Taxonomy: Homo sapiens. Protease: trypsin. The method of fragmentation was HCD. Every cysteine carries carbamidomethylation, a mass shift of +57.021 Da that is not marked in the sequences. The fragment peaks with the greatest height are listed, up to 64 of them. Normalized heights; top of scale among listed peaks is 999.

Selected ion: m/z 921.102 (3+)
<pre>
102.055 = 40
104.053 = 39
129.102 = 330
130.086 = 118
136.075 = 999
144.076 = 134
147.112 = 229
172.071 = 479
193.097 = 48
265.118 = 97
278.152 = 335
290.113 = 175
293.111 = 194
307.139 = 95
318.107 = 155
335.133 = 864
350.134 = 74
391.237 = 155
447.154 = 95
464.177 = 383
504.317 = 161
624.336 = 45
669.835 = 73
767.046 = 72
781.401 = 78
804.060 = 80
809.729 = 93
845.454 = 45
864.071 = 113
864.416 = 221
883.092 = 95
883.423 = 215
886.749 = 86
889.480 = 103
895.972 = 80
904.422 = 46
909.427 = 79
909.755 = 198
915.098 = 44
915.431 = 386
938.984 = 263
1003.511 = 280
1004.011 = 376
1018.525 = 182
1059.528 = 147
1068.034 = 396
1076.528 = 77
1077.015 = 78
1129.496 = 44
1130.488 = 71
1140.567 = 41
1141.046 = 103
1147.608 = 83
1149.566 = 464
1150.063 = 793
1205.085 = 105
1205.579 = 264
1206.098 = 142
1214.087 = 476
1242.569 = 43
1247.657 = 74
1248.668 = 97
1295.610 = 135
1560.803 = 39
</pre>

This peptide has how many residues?
Number of residues: 23.

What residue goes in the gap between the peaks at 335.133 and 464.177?
The gap equals 129.044 and corresponds to glutamate (E), which has a residue mass of 129.043.

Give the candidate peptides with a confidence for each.
NGYEYEESTKNQATKEQQELLMK (almost certain, 99%)

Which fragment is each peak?
147.112 is y1, 278.152 is y2, 391.237 is y3, 504.317 is y4, 889.480 is y7, 1018.525 is y8, 1247.657 is y10, 624.336 is y10++, 1560.803 is y13, 938.984 is y16++, 1003.511 is y17++, 1068.034 is y18++, 1149.566 is y19++, 1214.087 is y20++, 809.729 is y20+++, 1295.610 is y21++, 883.092 is y22+++, 172.071 is b2, 335.133 is b3, 464.177 is b4, 1129.496 is b19++, 1242.569 is b21++, 129.102 is y1-H2O, 130.086 is y1-NH3, 1059.528 is y18-NH3++, 1140.567 is y19-H2O++, 1141.046 is y19-NH3++, 1205.085 is y20-H2O++, 1205.579 is y20-NH3++, 318.107 is b3-NH3, 447.154 is b4-NH3, 144.076 is a2, 307.139 is a3, 915.098 is p-H2O+++, 915.431 is p-NH3+++, 265.118 is internal YE-CO, 293.111 is internal YE, 350.134 is internal GYE, 102.055 is imm E, 104.053 is imm M, 136.075 is imm Y, 883.423 is y22+++ M+1, 1004.011 is y17++ M+1, 1150.063 is y19++ M+1, 1248.668 is y10 M+1